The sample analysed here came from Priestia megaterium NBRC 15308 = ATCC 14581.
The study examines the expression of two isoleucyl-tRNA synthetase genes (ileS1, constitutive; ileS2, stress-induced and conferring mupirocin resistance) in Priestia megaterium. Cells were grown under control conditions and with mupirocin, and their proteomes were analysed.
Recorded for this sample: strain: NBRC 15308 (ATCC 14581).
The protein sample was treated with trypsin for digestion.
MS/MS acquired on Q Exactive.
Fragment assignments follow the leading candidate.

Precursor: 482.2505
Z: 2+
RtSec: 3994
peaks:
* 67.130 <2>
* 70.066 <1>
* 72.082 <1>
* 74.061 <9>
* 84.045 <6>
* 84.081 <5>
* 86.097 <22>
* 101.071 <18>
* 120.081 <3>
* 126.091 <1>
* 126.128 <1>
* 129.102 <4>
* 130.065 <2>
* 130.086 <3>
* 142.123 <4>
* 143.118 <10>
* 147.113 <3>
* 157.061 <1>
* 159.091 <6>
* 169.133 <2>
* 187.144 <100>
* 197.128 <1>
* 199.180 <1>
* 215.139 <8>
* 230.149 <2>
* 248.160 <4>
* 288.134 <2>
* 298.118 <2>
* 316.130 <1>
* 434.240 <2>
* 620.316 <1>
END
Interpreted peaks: 147.113 [y1+], 248.160 [y2+], 434.240 [y3+], 620.316 [y4+], 215.139 [b2+], 129.102 [y1-H2O+], 130.086 [y1-NH3+], 230.149 [y2-H2O+], 197.128 [b2-H2O+], 74.061 [a1+], 187.144 [a2+], 288.134 [int(WT)], 298.118 [int(EW-H2O)], 316.130 [int(EW)], 84.045 [imm(E-H2O)], 84.081 [imm(K-NH3)], 86.097 [imm(L/I)], 159.091 [imm(W)]
Assignment: TLEWWTK (prob. 99%)
PTMs: none
Molecular formula: C47H66N10O12
Bonds covered: 5 of 6
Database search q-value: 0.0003
Protein: Quinol oxidase subunit 1 (qoxB, A0A0B6AC39)
Position in protein: 531-537
Residues the ladder does not order: T1-L2